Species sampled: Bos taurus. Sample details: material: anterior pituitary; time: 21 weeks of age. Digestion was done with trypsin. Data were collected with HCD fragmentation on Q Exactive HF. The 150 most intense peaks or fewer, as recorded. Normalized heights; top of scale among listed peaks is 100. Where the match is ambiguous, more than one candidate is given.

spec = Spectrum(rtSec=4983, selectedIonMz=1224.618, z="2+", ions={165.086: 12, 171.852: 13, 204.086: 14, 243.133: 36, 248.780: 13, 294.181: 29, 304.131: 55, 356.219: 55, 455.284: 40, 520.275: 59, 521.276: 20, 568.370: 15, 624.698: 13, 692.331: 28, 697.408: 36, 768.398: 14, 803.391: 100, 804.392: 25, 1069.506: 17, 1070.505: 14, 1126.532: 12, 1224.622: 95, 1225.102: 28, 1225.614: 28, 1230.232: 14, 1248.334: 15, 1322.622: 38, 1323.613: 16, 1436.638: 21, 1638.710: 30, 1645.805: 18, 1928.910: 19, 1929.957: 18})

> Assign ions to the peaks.
b2 (243.13) | y2 (294.18) | b3 (356.22) | b4 (455.28) | y4 (520.28) | y4 M+1 (521.28) | b5 (568.37) | b6 (697.41) | y7 (803.39) | y7 M+1 (804.39) | y9 (1069.51) | y9 M+1 (1070.51) | precursor^2 (1224.62) | y12 (1322.62) | y15 (1638.71) | b15 (1645.81)

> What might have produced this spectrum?
ELLVLELSDNPGVHEPGEPEFK [firm]

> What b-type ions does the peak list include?
b2, b3, b4, b5, b6 and b15.

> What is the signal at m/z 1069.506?
Identity of m/z 1069.506: y9 - the last 9 residues (HEPGEPEFK), charge 1+.